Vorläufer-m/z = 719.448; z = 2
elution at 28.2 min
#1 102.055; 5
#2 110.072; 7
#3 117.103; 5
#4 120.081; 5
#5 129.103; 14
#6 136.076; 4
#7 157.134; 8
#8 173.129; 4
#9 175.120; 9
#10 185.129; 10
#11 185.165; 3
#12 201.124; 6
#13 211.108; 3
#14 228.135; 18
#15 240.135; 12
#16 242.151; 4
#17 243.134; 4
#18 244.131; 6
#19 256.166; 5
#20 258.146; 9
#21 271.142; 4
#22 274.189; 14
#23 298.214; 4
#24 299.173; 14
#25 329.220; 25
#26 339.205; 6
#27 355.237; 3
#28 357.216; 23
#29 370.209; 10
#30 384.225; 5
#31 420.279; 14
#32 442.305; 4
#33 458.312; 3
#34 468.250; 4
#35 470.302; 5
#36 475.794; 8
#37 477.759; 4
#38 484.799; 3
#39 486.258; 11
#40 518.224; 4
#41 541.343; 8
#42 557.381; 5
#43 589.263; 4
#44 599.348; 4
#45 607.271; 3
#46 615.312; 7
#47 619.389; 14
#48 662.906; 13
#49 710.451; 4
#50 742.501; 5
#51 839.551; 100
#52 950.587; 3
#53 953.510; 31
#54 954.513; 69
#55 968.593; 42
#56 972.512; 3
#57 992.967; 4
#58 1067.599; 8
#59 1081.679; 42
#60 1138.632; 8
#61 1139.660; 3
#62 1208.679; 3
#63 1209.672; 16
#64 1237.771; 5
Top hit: LSGVIEPGKVLLGR
Conf.: 99%
PTMs: none
Monoisotopic mass: 1436.8715 Da
Share of listed intensity explained: 54%
Backbone bonds with an ion: 10 of 13
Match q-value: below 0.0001
Observed mass: 1436.881 Da
Explained peaks:
#1 102.055; 5 (immonium E)
#2 110.072; 7 (unassigned)
#3 117.103; 5 (unassigned)
#4 120.081; 5 (unassigned)
#5 129.103; 14 (unassigned)
#6 136.076; 4 (unassigned)
#7 157.134; 8 (unassigned)
#8 173.129; 4 (a2)
#9 175.120; 9 (y1)
#10 185.129; 10 (unassigned)
#11 185.165; 3 (unassigned)
#12 201.124; 6 (b2)
#13 211.108; 3 (unassigned)
#14 228.135; 18 (unassigned)
#15 240.135; 12 (b3-H2O)
#16 242.151; 4 (unassigned)
#17 243.134; 4 (int. IE)
#18 244.131; 6 (int. SGV)
#19 256.166; 5 (unassigned)
#20 258.146; 9 (b3)
#21 271.142; 4 (unassigned)
#22 274.189; 14 (unassigned)
#23 298.214; 4 (unassigned)
#24 299.173; 14 (unassigned)
#25 329.220; 25 (a4)
#26 339.205; 6 (b4-H2O)
#27 355.237; 3 (unassigned)
#28 357.216; 23 (b4)
#29 370.209; 10 (unassigned)
#30 384.225; 5 (unassigned)
#31 420.279; 14 (y8^2)
#32 442.305; 4 (a5)
#33 458.312; 3 (y4)
#34 468.250; 4 (unassigned)
#35 470.302; 5 (b5)
#36 475.794; 8 (y9-H2O^2)
#37 477.759; 4 (unassigned)
#38 484.799; 3 (y9^2)
#39 486.258; 11 (unassigned)
#40 518.224; 4 (unassigned)
#41 541.343; 8 (y10^2)
#42 557.381; 5 (y5)
#43 589.263; 4 (unassigned)
#44 599.348; 4 (b6)
#45 607.271; 3 (unassigned)
#46 615.312; 7 (unassigned)
#47 619.389; 14 (y12^2)
#48 662.906; 13 (y13^2)
#49 710.451; 4 (unassigned)
#50 742.501; 5 (y7)
#51 839.551; 100 (y8)
#52 950.587; 3 (y9-H2O)
#53 953.510; 31 (unassigned)
#54 954.513; 69 (unassigned)
#55 968.593; 42 (y9)
#56 972.512; 3 (unassigned)
#57 992.967; 4 (unassigned)
#58 1067.599; 8 (unassigned)
#59 1081.679; 42 (y10)
#60 1138.632; 8 (unassigned)
#61 1139.660; 3 (unassigned)
#62 1208.679; 3 (unassigned)
#63 1209.672; 16 (unassigned)
#64 1237.771; 5 (y12)

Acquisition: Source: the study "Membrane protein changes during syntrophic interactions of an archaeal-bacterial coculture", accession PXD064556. The study's record names Nitratidesulfovibrio vulgaris str. Hildenborough and Methanococcus maripaludis S2. Sample conditions: material: whole cells; medium: CCMA medium, anaerobic, 37 °C; time: stationary phase. The digest was prepared with trypsin. Run on Orbitrap Exploris 480, fragmented with HCD.